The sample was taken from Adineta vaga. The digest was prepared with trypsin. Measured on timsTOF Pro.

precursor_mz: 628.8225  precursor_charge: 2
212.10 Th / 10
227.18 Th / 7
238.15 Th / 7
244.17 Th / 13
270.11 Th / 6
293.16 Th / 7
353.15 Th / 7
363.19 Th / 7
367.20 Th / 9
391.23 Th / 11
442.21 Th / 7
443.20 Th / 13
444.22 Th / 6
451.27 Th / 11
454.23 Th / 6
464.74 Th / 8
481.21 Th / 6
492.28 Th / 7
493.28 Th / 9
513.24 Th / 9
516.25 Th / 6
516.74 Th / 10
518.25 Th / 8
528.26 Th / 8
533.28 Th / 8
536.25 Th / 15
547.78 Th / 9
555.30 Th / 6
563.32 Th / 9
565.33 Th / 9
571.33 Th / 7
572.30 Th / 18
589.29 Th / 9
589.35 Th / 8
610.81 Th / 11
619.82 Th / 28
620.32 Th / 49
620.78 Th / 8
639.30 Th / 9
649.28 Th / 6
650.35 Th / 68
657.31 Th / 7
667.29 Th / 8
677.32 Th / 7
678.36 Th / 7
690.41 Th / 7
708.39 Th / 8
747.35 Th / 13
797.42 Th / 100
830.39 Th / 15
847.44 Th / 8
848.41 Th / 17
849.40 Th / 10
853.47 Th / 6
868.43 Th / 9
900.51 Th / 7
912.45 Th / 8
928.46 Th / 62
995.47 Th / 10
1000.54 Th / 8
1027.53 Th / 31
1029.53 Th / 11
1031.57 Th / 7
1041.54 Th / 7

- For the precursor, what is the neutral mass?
  Evaluating 2 × (m/z − 1.00728) gives 1255.630 Da.

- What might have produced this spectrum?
  QTVMFSATFPK
ID confidence: 99%

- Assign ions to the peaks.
  797.42 y7, 650.35 y6, 928.46 y8, 1027.53 y9, 619.82 parent-H2O(2+), 244.17 y2, 747.35 b7-H2O, 443.20 b4-NH3, 391.23 y3, 995.47 b9-H2O, 212.10 b2-H2O, 589.29 b5-H2O, 563.32 y5, 464.74 y8(2+), 492.28 y4, 442.21 b4-H2O

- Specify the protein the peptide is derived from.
  RNA helicase (XAT740_LOCUS59535, A0A816GNS5, Adineta ricciae), residues 107 to 117 (not unique: other genes encoding it, 8).

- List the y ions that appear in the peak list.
  y2, y3, y4, y5, y6, y7, y8 and y9.

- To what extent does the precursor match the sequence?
  The m/z calculates to 628.8208, so the error is +2.7 ppm.

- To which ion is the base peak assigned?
  m/z: 797.42 | Ion: y7 | Description: the last 7 residues (FSATFPK), charge 1+